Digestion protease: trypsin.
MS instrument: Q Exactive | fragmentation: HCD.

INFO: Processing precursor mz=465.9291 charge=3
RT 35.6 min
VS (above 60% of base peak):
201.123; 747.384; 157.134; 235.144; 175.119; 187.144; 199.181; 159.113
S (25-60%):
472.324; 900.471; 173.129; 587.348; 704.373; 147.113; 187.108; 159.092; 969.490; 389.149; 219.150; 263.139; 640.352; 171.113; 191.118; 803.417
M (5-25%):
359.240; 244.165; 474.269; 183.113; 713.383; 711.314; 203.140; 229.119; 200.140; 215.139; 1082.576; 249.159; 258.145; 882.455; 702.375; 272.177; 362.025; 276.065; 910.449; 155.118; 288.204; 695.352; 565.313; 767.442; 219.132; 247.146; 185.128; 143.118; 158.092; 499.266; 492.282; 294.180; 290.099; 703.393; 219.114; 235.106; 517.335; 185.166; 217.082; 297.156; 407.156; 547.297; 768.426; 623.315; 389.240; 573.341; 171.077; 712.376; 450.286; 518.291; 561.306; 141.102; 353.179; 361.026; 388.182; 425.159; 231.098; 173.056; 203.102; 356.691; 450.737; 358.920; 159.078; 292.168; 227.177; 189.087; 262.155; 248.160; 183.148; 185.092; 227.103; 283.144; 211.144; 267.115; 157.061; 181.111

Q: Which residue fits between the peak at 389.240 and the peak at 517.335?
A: The residue mass of lysine (K) is 128.095, which matches the gap of 128.095.

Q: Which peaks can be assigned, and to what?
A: 147.113 is y1 +K; 389.240 is y3 +LE; 517.335 is y4 +K; 882.455 is y7 +DSY; 969.490 is y8 +S; 1082.576 is y9 +L; 201.123 is b2 +VT; 258.145 is y2-H2O; 183.113 is b2-H2O; 173.129 is a2

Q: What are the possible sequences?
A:
#1 VTLLSDSYKLEK, confident, 99%

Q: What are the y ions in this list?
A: y1, y3, y4, y7, y8 and y9.

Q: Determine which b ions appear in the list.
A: b2.

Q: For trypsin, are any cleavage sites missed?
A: 1, on the C-terminal side of K9.

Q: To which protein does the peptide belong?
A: 26S proteasome regulatory subunit 8 homolog (MMYC01_208432, A0A175VUP0), residues 97 to 108.